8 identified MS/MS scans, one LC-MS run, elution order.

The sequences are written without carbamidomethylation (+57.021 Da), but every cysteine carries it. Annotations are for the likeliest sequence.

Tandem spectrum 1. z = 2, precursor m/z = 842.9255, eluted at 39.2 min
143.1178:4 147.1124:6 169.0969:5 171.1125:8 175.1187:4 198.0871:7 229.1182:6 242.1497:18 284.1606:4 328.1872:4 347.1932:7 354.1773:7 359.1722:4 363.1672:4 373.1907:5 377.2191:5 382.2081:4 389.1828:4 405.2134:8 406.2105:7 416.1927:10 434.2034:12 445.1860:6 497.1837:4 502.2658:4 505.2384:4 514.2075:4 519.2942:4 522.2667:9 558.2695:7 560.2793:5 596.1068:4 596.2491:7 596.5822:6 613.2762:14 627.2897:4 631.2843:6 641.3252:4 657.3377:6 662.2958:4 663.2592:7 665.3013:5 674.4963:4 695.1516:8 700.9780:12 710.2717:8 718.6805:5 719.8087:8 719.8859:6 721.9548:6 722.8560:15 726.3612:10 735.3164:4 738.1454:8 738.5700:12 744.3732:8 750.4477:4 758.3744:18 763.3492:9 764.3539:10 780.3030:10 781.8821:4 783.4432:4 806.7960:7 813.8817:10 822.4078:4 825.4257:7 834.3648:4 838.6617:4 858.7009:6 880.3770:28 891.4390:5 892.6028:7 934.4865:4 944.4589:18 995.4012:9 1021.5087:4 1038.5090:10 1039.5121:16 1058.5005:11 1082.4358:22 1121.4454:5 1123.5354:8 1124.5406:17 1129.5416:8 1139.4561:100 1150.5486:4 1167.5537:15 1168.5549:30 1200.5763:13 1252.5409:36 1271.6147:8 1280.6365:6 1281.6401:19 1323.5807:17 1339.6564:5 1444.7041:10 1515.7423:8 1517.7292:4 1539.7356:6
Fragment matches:
242.1497	b3+
1167.5537	y10+
1038.5090	y9+
763.3492	y7+
171.1125	b2+
405.2134	b4+
347.1932	y3+
1280.6365	y11+
147.1124	y1+
377.2191	a4+
891.4390	y8+
662.2958	y6+
143.1178	a2+
Assignment: GIAYIEFKTEADAEK 0.90
Probably mixed in: GSAFAIGSDGLCCQSR (2+, m/z 843.37): y1+ 175.1187, b4+ 363.1672, b5+ 434.2034, y5+ 710.2717, y7+ 880.3770, y8+ 995.4012, y9+ 1082.4358, y10+ 1139.4561, y11+ 1252.5409, y12+ 1323.5807

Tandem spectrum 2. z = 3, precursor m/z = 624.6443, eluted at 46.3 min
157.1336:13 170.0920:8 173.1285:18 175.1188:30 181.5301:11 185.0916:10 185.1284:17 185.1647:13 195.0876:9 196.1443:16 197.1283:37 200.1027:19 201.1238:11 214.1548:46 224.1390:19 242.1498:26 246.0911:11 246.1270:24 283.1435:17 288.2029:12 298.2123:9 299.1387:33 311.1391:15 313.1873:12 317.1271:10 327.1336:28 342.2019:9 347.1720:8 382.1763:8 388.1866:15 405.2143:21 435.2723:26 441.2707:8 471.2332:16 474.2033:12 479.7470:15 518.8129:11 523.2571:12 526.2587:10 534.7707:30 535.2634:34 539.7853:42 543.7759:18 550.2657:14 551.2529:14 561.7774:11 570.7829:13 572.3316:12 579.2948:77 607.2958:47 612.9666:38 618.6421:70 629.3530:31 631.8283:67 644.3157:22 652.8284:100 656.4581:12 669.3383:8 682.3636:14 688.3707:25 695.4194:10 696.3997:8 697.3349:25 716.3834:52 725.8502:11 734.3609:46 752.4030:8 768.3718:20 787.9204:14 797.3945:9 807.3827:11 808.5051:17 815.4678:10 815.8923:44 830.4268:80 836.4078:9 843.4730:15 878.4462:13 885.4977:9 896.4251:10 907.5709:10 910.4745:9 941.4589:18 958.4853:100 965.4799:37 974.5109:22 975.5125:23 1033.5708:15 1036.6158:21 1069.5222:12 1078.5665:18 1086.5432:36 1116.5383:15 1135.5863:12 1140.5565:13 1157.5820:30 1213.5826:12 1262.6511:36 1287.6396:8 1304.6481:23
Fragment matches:
652.8284	y11++
958.4853	y8+
830.4268	y7+
579.2948	y10++
618.6421	prec-H2O+++
716.3834	y6+
214.1548	a2+
734.3609	y12++
815.8923	y13++
1086.5432	y9+
535.2634	y9-NH3++
299.1387	int YY-CO
629.3530	y5+
534.7707	y9-H2O++
175.1188	y1+
1157.5820	y10+
327.1336	int YY
242.1498	b2+
435.2723	y3+
697.3349	b5-H2O+
1304.6481	y11+
644.3157	y11-NH3++
405.2143	b3+
768.3718	b6-H2O+
200.1027	int AQ
224.1390	b2-H2O+
941.4589	y8-NH3+
543.7759	y9++
283.1435	int YF-CO
471.2332	y8-NH3++
388.1866	b3-NH3+
479.7470	y8++
311.1391	int YF
550.2657	b4-H2O+
551.2529	b4-NH3+
1140.5565	y10-NH3+
570.7829	y10-NH3++
1069.5222	y9-NH3+
572.3316	y4+
288.2029	y2+
474.2033	int YYF
807.3827	y13-NH3++
725.8502	y12-NH3++
896.4251	b7-H2O+
195.0876	int GH
347.1720	int FAQ
382.1763	int YFA
Assignment: QLYYFAQQNSGHFLR 0.99
Probably mixed in: IGISDISSLSEK (2+, m/z 624.84): y8+ 878.4462, y9+ 965.4799, y10+ 1078.5665, y11+ 1135.5863

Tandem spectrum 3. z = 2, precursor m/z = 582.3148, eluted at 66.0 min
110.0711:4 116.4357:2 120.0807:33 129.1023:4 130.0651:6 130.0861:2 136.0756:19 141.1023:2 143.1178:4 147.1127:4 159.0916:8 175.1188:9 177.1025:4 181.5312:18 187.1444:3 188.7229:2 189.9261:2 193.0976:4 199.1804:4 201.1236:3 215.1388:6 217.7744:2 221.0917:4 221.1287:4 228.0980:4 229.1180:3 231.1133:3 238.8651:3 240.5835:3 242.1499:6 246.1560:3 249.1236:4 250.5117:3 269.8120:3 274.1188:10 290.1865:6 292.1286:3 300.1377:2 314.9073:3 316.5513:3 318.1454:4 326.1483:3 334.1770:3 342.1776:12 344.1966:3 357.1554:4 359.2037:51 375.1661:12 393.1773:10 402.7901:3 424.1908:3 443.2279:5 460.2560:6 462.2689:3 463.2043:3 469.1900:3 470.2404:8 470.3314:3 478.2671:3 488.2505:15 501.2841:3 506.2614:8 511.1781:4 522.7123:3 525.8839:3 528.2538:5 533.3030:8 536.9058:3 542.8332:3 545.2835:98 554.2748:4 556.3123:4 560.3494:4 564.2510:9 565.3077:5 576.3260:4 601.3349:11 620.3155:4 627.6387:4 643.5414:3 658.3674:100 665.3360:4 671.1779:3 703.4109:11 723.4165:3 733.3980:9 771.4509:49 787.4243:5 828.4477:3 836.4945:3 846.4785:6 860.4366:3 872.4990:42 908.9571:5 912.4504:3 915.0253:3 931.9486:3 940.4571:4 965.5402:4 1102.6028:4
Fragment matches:
658.3674	y5+
545.2835	y4+
359.2037	y3+
771.4509	y6+
872.4990	y7+
120.0807	imm. F
488.2505	b5-H2O+
342.1776	y3-NH3+
375.1661	b4-H2O+
601.3349	b6-H2O+
274.1188	b3-H2O+
393.1773	b4+
175.1188	y1+
506.2614	b5+
159.0916	imm. W
215.1388	int TL
528.2538	y4-NH3+
221.1287	int FT-CO
249.1236	int FT
231.1133	int FT-H2O
501.2841	y8-H2O++
187.1444	int TL-CO
478.2671	a5+
292.1286	b3+
Assignment: GSFTLLWPSR 0.99

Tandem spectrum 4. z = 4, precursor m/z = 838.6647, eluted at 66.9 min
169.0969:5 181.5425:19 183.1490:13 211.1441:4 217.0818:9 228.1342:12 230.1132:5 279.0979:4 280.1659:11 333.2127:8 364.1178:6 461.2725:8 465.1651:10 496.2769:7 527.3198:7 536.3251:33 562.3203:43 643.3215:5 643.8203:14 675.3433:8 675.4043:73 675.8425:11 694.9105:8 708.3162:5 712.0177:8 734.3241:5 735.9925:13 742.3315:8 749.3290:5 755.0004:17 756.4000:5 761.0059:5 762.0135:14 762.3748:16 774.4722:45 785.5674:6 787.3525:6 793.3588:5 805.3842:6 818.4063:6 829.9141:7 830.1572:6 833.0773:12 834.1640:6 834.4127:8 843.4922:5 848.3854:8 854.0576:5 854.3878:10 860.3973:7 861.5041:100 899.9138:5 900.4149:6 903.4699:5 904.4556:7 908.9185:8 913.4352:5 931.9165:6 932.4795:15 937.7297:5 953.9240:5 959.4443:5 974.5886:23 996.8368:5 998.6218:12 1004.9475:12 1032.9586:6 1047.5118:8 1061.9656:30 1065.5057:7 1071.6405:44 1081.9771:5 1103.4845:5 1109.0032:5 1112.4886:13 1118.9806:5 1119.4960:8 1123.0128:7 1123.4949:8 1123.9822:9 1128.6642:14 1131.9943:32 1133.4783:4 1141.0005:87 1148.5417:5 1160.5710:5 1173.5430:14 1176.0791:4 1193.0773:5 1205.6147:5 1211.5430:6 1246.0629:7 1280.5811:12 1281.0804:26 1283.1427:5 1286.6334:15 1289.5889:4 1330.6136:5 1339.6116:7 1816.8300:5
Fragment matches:
861.5041	y8+
1141.0005	b19++
675.4043	y6+
774.4722	y7+
1071.6405	y10+
562.3203	y5+
536.3251	y10++
1131.9943	b19-H2O++
1061.9656	b17++
1281.0804	b22-NH3++
974.5886	y9+
1128.6642	y11+
1112.4886	b18++
183.1490	int PL-CO
1004.9475	b16++
1280.5811	b22-H2O++
465.1651	b4+
217.0818	b2+
834.4127	prec-NH3++++
461.2725	y4+
333.2127	y3+
527.3198	y10-H2O++
1246.0629	b21++
834.1640	prec-H2O++++
364.1178	b3+
843.4922	y8-H2O+
708.3162	b17+++
996.8368	y26+++
793.3588	b20+++
761.0059	b19+++
1330.6136	b23-NH3++
1103.4845	b18-H2O++
230.1132	int TQ
211.1441	int PL
1289.5889	b22++
Assignment: SEM(ox)TPEELQKREEEEFNTGPLSVLTQSVK 0.99

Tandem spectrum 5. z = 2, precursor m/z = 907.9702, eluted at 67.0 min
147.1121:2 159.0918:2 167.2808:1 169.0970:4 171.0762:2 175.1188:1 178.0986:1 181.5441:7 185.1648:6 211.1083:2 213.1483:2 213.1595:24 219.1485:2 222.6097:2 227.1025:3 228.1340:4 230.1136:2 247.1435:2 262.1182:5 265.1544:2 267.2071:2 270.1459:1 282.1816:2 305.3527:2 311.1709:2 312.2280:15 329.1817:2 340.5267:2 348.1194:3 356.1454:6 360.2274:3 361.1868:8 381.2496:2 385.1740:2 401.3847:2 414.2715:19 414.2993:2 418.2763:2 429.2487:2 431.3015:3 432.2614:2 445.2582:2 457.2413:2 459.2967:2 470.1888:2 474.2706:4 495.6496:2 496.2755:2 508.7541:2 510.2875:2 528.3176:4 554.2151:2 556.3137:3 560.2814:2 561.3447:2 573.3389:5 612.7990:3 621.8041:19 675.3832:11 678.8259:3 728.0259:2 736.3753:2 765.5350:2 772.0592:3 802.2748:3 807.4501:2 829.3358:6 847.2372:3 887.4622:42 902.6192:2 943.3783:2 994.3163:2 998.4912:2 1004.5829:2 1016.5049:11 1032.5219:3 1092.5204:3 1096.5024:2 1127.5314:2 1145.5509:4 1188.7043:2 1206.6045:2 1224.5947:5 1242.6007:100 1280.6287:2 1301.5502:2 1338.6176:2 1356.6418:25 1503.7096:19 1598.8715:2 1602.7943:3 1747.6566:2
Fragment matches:
1242.6007	y12+
887.4622	y9+
1356.6418	y13+
213.1595	b2+
414.2715	y4+
621.8041	y12++
1503.7096	y14+
312.2280	b3+
1016.5049	y10+
675.3832	y7+
361.1868	int VFN
185.1648	a2+
356.1454	int PEE
1224.5947	y12-H2O+
573.3389	b5+
262.1182	int FN
474.2706	int LVFN
1145.5509	y11+
556.3137	b5-NH3+
360.2274	int LVF
1602.7943	y15+
612.7990	y12-H2O++
678.8259	y13++
431.3015	a4+
227.1025	int PE
459.2967	b4+
247.1435	int VF
998.4912	y10-H2O+
219.1485	int VF-CO
470.1888	int NPEE
1127.5314	y11-H2O+
561.3447	y5+
508.7541	y10++
147.1121	y1+
Assignment: VLVFNPEEPDGGFPGLK 0.99

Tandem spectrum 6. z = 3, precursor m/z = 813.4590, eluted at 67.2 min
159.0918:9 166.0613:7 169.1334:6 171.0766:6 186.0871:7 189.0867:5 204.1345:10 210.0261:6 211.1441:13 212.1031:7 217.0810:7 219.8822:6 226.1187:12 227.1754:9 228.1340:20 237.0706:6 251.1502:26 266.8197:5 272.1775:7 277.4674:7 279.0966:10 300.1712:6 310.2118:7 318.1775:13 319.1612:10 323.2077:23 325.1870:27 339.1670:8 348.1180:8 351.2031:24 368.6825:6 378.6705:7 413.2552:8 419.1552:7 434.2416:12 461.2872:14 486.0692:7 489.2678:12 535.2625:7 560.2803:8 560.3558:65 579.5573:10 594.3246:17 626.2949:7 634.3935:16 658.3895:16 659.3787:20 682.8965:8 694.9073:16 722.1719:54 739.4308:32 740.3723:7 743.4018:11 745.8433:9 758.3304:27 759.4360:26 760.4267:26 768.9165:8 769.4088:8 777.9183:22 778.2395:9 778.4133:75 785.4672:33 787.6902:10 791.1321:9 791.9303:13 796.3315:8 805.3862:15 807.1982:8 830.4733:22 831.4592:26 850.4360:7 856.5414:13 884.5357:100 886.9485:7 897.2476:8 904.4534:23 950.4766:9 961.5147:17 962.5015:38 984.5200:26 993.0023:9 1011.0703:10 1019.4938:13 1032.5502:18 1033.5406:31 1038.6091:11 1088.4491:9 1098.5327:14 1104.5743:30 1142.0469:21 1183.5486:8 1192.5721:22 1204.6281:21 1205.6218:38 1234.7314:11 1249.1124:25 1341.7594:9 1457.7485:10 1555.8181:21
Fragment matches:
884.5357	b8+
560.3558	b5+
785.4672	b7+
739.4308	b15++
325.1870	int VPQ
759.4360	y8+
251.1502	b2+
831.4592	b17-H2O++
351.2031	int VPGP
777.9183	y17++
830.4733	y9+
1204.6281	y13+
1032.5502	y11+
961.5147	y10+
694.9073	b14-H2O++
658.3895	y7+
634.3935	int PLVPQV
461.2872	b4+
856.5414	a8+
318.1775	y3+
1234.7314	b12+
1038.6091	b10+
204.1345	y2+
769.4088	y17-NH3++
768.9165	y17-H2O++
310.2118	int PLV
Assignment: IHPLVPQVPGPVTAAMATGLAVNGK 0.99

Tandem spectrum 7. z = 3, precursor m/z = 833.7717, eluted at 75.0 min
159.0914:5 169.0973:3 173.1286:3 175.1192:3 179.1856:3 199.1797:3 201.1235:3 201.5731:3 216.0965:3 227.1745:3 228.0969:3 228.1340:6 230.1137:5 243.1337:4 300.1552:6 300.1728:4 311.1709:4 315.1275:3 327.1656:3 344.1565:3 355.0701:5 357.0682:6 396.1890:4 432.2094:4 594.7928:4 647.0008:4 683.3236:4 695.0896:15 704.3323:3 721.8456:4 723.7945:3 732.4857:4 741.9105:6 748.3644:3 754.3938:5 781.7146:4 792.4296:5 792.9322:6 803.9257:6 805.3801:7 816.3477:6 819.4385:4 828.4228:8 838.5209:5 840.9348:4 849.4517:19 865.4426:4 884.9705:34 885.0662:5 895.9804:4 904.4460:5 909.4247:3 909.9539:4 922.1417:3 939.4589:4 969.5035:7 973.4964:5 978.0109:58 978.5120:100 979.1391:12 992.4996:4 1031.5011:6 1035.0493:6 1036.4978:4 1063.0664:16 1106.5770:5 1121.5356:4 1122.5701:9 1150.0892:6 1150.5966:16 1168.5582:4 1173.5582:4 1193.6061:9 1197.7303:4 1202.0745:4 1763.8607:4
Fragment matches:
978.5120	y17++ isotope
978.0109	y17++
884.9705	y16++
849.4517	y15++
1063.0664	y19++
1150.5966	y21++ isotope
1193.6061	y22++
969.5035	y17-NH3++
741.9105	y13++
1150.0892	y21++
792.9322	y14++ isotope
792.4296	y14++
159.0914	imm. W
1106.5770	y20++
840.9348	y15-NH3++
432.2094	b5+
201.1235	b2+
175.1192	y1+
173.1286	a2+
Assignment: LSSSGIWANTSPEAELFPALRPR 0.99

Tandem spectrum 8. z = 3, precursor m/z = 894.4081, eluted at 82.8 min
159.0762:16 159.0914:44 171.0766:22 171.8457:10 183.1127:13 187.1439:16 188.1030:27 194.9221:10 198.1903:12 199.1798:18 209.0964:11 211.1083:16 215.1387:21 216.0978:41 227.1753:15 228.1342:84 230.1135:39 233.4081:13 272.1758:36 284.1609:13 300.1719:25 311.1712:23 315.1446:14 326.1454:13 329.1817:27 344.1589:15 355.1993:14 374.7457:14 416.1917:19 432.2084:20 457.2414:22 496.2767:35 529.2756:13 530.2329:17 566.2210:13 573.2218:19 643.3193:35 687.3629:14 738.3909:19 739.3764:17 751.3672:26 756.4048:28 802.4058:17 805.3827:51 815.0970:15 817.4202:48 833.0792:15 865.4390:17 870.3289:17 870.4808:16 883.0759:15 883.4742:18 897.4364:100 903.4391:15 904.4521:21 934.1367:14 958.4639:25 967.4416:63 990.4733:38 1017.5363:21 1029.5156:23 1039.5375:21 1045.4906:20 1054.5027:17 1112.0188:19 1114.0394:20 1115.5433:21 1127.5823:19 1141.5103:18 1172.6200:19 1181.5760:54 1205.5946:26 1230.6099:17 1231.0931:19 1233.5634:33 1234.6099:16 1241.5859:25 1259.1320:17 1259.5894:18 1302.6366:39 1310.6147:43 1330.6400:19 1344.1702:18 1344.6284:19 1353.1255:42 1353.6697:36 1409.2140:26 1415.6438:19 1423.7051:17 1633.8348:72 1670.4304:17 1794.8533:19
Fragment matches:
897.4364	y15++
1633.8348	y14+
967.4416	y8+
1181.5760	y10+
817.4202	y14++
159.0914	imm. W
1310.6147	y11+
216.0978	b2+
990.4733	y16++
1233.5634	y21++
188.1030	a2+
751.3672	y6+
1045.4906	y17-H2O++
1112.0188	y18++
1054.5027	y17++
1423.7051	y12+
865.4390	y15-CH4SO++
870.3289	b8-H2O+
903.4391	y8-CH4SO+
687.3629	y6-CH4SO+
Assignment: NTGDADQWCPLLETLTDAEM(ox)EKK 0.99

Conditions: The sample analysed here came from Homo sapiens. Sample conditions: strain: JVM2; material: nuclear protein extract; genotype: BioID2 only (control); treatment: doxycycline 0.1 ug/mL and biotin 50 uM; time: 24 h; extract: streptavidin pull-down of biotinylated proteins. The proteins had been digested by trypsin. Mass spectrometer: Orbitrap Fusion Lumos. Fragmentation method: HCD.